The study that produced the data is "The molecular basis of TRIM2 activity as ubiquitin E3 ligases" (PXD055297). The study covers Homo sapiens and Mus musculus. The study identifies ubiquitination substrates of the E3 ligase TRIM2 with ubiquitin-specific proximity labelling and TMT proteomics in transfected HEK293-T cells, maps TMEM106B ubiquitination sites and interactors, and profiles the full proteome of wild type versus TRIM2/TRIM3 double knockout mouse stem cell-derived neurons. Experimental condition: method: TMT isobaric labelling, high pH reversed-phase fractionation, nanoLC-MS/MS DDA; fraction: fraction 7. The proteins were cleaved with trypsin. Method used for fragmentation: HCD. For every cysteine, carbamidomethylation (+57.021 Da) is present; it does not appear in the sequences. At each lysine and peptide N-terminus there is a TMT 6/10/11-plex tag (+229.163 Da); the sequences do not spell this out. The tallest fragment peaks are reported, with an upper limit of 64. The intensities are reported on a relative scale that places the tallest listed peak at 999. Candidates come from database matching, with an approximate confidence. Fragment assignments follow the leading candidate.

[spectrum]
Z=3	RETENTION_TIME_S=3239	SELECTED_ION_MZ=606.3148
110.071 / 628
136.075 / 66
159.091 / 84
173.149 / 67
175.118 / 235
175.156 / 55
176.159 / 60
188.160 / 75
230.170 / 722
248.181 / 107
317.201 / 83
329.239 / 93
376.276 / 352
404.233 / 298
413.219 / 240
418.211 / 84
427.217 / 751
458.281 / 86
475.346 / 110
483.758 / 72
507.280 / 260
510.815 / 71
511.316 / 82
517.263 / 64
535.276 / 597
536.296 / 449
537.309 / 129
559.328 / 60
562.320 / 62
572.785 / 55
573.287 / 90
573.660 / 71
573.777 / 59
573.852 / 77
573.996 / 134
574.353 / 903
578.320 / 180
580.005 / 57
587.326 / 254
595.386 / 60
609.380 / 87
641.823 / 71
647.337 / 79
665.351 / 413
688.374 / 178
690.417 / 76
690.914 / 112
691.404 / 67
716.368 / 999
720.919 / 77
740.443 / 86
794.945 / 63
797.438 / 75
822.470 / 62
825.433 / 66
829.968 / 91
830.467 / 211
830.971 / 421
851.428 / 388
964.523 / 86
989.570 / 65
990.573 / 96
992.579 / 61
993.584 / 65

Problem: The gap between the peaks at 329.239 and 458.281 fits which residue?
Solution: Measured gap 129.042 versus residue mass 129.043: a match to glutamate (E).

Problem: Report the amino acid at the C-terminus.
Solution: Lysine, written K.

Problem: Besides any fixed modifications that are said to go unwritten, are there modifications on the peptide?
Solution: None to report.

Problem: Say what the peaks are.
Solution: imm(H) (110.07); imm(W) (159.09); intact tag (230.17); b1 (329.24); y1 (376.28); b5-H2O^2+ (418.21); b5^2+ (427.22); b2 (458.28); b6^2+ (483.76); a3 (559.33); b3 (587.33); y3-H2O (647.34); y3 (665.35); a4 (688.37); b4 (716.37); y4 (851.43); y5 (964.52)

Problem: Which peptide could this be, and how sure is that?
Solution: VEEEHLWECK
Certainty: very strong
Runners-up: none found

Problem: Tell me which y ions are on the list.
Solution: y1, y3, y4 and y5.

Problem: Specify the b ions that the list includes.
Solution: b1, b2, b3, b4, b5 and b6.